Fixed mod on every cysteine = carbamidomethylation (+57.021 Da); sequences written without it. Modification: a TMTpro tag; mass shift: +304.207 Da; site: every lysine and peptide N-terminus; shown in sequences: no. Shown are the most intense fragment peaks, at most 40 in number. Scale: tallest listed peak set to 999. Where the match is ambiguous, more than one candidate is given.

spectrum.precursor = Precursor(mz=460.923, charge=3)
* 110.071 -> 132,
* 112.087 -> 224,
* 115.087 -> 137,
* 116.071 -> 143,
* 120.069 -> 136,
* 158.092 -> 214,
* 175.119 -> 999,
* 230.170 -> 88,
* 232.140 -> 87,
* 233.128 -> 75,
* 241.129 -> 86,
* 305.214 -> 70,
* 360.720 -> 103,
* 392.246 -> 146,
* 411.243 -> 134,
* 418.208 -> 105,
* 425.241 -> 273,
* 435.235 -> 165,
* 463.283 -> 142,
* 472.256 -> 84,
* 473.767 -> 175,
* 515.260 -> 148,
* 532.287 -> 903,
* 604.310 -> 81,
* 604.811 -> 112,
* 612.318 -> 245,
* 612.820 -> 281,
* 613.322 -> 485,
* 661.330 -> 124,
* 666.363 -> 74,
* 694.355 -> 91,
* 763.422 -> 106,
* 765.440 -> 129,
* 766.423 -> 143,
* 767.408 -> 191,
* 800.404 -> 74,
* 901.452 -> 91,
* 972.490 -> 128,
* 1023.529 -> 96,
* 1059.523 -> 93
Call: SATREPPYR (very strong, 99%)
Modified residues: only the fixed ones | Elemental formula: C54[13C]7H98N16[15N]2O18 | Theoretical neutral mass: 1379.7482 Da | Explained intensity: 56% | Bond coverage: 6 of 8 | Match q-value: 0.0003 | Residues whose order the peaks leave open: T3-R4, P7-Y8
Fragment matches: {"immonium R-NH3": 112.087, "y1-NH3": 158.092, "y1": 175.119, "cleaved tag": 305.214, "b4 2+": 360.720, "b1": 392.246, "y3-NH3": 418.208, "b5 2+": 425.241, "y3": 435.235, "b2": 463.283, "b6 2+": 473.767, "y4-NH3": 515.260, "y4": 532.287, "y5": 661.330, "y6-NH3": 800.404, "y7-NH3": 901.452, "y8-NH3": 972.490}

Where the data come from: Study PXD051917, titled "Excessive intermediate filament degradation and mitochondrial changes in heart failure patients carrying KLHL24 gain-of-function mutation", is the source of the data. The sample was sourced from Homo sapiens. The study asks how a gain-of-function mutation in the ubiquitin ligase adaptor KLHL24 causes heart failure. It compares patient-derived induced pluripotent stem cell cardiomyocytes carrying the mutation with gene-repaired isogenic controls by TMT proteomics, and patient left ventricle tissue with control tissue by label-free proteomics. Digest: trypsin. How were the spectra acquired? On Orbitrap Exploris 480, using HCD.